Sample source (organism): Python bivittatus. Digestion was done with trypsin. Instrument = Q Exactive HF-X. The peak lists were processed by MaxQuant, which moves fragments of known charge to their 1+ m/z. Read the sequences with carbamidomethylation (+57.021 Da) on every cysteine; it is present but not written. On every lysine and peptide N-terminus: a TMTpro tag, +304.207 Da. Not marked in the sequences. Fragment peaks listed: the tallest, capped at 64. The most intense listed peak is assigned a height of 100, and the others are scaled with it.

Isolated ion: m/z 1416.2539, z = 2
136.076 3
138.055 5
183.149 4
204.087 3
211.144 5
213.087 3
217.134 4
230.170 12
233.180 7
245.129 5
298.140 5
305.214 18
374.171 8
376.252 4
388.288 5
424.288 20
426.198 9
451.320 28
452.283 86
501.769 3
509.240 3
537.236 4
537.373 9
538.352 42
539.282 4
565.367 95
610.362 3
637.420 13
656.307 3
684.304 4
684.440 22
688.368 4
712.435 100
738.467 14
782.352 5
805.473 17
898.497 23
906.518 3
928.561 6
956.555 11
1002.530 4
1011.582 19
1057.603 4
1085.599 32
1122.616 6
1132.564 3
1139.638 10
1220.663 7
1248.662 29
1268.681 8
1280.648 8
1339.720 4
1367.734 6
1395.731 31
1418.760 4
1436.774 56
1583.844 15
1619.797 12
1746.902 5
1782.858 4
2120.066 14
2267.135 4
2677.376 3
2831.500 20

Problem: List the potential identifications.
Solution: FIFPFEYFPAEQLCTVSK, 99%

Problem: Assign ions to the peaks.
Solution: 451.320 [y1], 538.352 [y2], 637.420 [y3], 738.467 [y4], 898.497 [y5], 1011.582 [y6], 1139.638 [y7], 1268.681 [y8], 1339.720 [y9], 1436.774 [y10], 1583.844 [y11], 1746.902 [y12], 2120.066 [y15], 2267.135 [y16], 452.283 [b1], 565.367 [b2], 712.435 [b3], 956.555 [b5], 1085.599 [b6], 1248.662 [b7], 1395.731 [b8], 1122.616 [y7-NH3], 1418.760 [y10-H2O], 424.288 [a1], 537.373 [a2], 684.440 [a3], 928.561 [a5], 1057.603 [a6], 1220.663 [a7], 1367.734 [a8], 2831.500 [parent], 217.134 [internal FP-CO], 245.129 [internal FP], 298.140 [internal PAE], 374.171 [internal PFE], 426.198 [internal PAEQ], 537.236 [internal PFEY], 539.282 [internal PAEQL], 684.304 [internal PFEYF], 136.076 [imm Y], 305.214 [intact tag]